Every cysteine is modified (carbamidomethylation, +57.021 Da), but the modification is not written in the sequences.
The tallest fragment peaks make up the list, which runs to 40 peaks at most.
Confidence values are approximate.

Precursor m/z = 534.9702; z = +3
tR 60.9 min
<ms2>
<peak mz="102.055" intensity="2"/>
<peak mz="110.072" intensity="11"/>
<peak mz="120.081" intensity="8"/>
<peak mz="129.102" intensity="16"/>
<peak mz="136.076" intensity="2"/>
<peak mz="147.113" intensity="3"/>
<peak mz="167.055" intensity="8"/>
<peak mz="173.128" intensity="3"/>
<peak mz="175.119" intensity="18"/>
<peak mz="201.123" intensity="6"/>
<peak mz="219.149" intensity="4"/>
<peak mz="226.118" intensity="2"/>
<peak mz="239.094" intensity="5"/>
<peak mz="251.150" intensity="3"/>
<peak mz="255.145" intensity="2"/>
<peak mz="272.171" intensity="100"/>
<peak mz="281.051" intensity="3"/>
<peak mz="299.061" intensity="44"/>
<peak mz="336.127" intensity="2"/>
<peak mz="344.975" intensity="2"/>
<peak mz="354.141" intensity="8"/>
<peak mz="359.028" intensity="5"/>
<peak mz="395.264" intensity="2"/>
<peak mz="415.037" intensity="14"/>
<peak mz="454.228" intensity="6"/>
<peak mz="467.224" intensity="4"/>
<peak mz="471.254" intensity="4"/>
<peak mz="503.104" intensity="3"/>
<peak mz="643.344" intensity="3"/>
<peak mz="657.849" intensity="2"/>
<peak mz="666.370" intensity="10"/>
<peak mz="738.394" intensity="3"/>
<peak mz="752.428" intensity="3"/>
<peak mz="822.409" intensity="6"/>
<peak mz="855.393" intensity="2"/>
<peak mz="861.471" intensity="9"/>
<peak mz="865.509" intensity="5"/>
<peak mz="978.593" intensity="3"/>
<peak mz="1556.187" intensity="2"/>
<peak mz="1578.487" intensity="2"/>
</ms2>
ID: KDLNPALLLHTDPR (0.90)
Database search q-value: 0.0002
Protein match: Male fertility factor kl5 (kl-5, Q5LJN5)
Protein positions: 810-823
Species: Drosophila melanogaster
Stretches of unproven order: K1-N4, P5-L7, H10-D12
Identified fragments:
110.072	Imm-H
175.119	y1
226.118	b2-H2O
251.150	LH internal
255.145	y2-NH3
272.171	y2
336.127	HTD-H2O internal
354.141	HTD internal
395.264	PALL internal
454.228	b4-NH3
467.224	LHTD internal
471.254	b4
657.849	b12-NH3++
666.370	b12++
738.394	y6
752.428	b7
865.509	b8
978.593	b9

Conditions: Species: Drosophila melanogaster. Sperm in LDS buffer with reducing agent, 1D SDS-PAGE, in-gel trypsin digestion; nano C18 EASY-spray column, 120 min acetonitrile gradient; Q Exactive, data-dependent Top 20 MS/MS. Conditions of this sample: strain: w1118; material: sperm from seminal vesicles; time: 7 days old; medium: cornmeal medium. The digesting enzyme was trypsin. Acquisition instrument: Q Exactive.